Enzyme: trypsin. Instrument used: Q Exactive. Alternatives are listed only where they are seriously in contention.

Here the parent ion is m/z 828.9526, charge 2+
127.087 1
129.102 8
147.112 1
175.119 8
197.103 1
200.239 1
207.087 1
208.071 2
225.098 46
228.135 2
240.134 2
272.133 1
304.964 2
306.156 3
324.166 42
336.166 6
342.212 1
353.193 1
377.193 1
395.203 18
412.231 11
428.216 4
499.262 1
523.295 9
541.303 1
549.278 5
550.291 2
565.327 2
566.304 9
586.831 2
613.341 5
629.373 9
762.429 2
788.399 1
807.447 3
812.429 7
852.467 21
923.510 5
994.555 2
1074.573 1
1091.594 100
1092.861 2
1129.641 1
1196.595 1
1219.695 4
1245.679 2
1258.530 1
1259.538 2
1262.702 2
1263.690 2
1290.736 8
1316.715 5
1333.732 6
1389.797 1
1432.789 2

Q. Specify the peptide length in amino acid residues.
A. Residue count: 17.

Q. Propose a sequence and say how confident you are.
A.
* SHVAK(carb)PAAPAAPAAAQR (90%)

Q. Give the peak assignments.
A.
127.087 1 ?
129.102 8 ?
147.112 1 ?
175.119 8 y1
197.103 1 a2
200.239 1 ?
207.087 1 b2-H2O
208.071 2 ?
225.098 46 b2
228.135 2 ?
240.134 2 internal PAA
272.133 1 ?
304.964 2 ?
306.156 3 b3-H2O
324.166 42 b3
336.166 6 ?
342.212 1 internal VAK(carb)
353.193 1 ?
377.193 1 b4-H2O
395.203 18 b4
412.231 11 ?
428.216 4 ?
499.262 1 y5-NH3
523.295 9 ?
541.303 1 ?
549.278 5 b5-NH3
550.291 2 ?
565.327 2 ?
566.304 9 b5
586.831 2 ?
613.341 5 y6
629.373 9 ?
762.429 2 ?
788.399 1 b8-NH3
807.447 3 ?
812.429 7 ?
852.467 21 y9
923.510 5 y10
994.555 2 ?
1074.573 1 y12-NH3
1091.594 100 y12
1092.861 2 ?
1129.641 1 ?
1196.595 1 ?
1219.695 4 ?
1245.679 2 y13-NH3
1258.530 1 ?
1259.538 2 ?
1262.702 2 y13
1263.690 2 ?
1290.736 8 ?
1316.715 5 y14-NH3
1333.732 6 y14
1389.797 1 ?
1432.789 2 y15

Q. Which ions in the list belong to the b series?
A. b2, b3, b4 and b5.